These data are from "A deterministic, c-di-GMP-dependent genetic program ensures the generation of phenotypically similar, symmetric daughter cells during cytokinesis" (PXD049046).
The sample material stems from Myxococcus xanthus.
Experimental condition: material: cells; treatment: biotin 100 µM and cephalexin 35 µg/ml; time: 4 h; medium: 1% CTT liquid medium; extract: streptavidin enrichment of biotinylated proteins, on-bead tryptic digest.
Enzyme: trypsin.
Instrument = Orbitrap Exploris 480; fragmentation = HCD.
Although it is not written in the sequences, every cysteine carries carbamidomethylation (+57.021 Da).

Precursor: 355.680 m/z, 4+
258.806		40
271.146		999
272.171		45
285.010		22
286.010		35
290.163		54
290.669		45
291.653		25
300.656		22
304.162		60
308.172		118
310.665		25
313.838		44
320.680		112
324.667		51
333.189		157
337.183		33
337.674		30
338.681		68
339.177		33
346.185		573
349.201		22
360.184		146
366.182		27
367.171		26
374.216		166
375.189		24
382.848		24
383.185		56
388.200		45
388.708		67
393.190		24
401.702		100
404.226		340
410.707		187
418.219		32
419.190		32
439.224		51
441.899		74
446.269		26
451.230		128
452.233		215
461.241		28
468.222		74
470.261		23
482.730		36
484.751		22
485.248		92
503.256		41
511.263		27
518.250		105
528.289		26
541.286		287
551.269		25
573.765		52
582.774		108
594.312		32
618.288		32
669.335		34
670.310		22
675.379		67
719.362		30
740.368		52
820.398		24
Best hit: AHGREPATPEQAR - more likely than not; LAAEASHAAHEQGK - less likely
More than one sequence is compatible with the scan.
Neutral mass: 1418.691 Da
Interpreted peaks for the leading candidate: 291.653 y5-H2O 2+ | 300.656 y5 2+ | 324.667 b6 2+ | 360.184 b7 2+ | 374.216 y3 | 401.702 b8-H2O 2+ | 410.707 b8 2+ | 485.248 y4-H2O | 503.256 y4 | 551.269 b5 | 719.362 b7 | 820.398 b8